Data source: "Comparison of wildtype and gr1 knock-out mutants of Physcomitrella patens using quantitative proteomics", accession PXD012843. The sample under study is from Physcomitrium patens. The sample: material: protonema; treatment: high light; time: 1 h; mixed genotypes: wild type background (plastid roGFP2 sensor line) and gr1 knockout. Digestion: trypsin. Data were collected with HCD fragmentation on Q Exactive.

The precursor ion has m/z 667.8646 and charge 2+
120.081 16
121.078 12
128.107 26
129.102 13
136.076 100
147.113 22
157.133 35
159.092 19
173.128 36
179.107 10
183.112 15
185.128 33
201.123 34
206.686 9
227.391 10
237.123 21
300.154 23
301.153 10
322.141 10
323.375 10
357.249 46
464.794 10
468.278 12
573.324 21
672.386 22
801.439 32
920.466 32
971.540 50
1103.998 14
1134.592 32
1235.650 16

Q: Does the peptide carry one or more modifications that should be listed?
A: No, none to report.

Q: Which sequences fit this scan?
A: VTYGLEVSEPLK [99%]

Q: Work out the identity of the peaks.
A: y1 (147.113); y3 (357.249); y5 (573.324); y6 (672.386); y7 (801.439); y9 (971.540); y11 (1235.650); b2 (201.123); y1-H2O (129.102); y4-H2O (468.278); b2-H2O (183.112); a2 (173.128); internal GLE (300.154); internal TYG (322.141); imm Y (136.076)